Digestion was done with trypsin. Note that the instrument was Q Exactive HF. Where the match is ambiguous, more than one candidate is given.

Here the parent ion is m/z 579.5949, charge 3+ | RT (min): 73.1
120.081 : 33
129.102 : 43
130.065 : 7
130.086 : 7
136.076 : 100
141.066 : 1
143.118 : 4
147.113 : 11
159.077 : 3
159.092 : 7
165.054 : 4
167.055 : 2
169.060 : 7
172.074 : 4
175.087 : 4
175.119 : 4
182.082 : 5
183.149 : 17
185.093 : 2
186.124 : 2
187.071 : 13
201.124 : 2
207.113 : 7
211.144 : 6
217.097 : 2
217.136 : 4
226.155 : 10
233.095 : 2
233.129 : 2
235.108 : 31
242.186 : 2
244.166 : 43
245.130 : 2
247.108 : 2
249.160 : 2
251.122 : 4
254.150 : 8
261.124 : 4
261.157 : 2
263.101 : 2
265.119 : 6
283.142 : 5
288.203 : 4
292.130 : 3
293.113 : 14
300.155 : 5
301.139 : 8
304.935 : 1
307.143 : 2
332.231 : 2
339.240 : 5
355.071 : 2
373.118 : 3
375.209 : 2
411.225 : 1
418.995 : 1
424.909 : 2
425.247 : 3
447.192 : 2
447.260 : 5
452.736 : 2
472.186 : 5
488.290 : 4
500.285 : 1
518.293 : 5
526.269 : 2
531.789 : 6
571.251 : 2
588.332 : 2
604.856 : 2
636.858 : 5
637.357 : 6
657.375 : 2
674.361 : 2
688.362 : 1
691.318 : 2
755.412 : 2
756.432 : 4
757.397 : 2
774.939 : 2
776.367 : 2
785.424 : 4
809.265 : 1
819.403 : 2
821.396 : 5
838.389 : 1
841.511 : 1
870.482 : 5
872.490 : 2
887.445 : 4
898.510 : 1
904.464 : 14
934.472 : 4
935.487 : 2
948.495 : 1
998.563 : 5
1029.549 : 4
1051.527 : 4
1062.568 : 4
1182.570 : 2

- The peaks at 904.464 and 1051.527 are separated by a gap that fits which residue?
  Subtraction gives 147.063, which matches the residue mass of phenylalanine (F) (147.068).

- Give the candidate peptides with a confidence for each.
    DFYEMFPDRFQNK, probability 95%

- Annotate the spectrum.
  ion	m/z
y1 +K	147.113
y2 +N	261.157
y7	904.464
y7 2+	452.736
y8 +F	1051.527
y8 2+	526.269
y9 +M	1182.570
b2 +DF	263.101
y1-H2O	129.102
y1-NH3	130.086
y7-NH3	887.445
a2	235.108
immonium F	120.081
immonium Y	136.076
Further peaks fit a co-eluting peptide: EGIYPIKIM[+15.9949]ADLMPK [z=3] - b2 187.071, y2 244.166, b3 300.155, y3 375.209, y4 488.290, y8 934.472, y9 1062.568